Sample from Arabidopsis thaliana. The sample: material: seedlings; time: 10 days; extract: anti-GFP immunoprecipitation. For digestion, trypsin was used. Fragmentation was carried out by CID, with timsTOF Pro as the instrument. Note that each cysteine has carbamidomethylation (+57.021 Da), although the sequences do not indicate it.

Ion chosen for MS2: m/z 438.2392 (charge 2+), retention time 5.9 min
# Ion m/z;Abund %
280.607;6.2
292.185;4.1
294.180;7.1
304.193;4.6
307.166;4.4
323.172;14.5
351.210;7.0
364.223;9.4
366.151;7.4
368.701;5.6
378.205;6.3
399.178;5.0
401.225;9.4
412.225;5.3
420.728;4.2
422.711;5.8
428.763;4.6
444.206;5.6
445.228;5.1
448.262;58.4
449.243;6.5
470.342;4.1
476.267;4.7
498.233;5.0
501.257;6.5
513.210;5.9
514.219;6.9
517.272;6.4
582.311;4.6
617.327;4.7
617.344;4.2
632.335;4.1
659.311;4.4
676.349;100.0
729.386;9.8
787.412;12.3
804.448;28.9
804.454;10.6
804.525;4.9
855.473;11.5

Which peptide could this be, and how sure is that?
AKGGNPGFK 0.95

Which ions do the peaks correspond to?
294.180 -> y2; 351.210 -> y3; 448.262 -> y4; 676.349 -> y7; 804.448 -> y8; 582.311 -> b7; 729.386 -> b8; 787.412 -> y8-NH3

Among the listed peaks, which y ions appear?
y2, y3, y4, y7 and y8.

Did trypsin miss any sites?
1, located after K2.